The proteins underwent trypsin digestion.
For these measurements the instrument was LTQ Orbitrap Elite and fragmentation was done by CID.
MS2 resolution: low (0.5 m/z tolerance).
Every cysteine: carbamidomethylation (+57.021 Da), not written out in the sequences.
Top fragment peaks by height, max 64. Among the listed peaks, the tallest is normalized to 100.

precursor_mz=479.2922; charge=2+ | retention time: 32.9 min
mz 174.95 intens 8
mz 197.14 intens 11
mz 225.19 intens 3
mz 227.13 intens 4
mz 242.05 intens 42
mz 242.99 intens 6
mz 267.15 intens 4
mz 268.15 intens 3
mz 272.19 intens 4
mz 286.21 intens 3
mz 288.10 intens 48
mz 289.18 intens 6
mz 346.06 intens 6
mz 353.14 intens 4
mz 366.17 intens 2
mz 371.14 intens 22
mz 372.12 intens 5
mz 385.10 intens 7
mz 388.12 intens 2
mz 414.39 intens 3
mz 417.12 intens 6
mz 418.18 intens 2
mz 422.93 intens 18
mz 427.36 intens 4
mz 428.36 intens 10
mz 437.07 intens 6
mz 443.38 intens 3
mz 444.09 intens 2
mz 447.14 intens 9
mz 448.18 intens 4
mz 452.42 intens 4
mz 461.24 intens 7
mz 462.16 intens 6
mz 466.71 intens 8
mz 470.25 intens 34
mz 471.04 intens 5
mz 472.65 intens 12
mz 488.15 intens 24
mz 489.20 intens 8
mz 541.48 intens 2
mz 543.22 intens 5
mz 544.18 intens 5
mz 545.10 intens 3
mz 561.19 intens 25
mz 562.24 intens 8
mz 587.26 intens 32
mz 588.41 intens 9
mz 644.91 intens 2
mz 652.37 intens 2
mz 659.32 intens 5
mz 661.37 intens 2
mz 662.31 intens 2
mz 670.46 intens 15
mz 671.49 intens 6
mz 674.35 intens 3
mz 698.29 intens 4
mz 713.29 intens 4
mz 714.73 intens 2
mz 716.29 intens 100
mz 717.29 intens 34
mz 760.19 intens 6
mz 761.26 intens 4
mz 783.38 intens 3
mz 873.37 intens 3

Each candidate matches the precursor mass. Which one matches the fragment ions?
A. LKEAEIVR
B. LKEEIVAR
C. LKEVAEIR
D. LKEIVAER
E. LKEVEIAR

C: LKEVAEIR.

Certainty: firm, 99%
What each peak is: 174.95 -> y1, 242.05 -> b2, 288.10 -> y2, 353.14 -> b3-H2O, 371.14 -> b3, 372.12 -> b3+i, 417.12 -> y3, 418.18 -> y3+i, 422.93 -> y7^2, 488.15 -> y4, 489.20 -> y4+i, 587.26 -> y5, 588.41 -> y5+i, 652.37 -> b6-H2O, 670.46 -> b6, 671.49 -> b6+i, 698.29 -> y6-H2O, 716.29 -> y6, 717.29 -> y6+i, 783.38 -> b7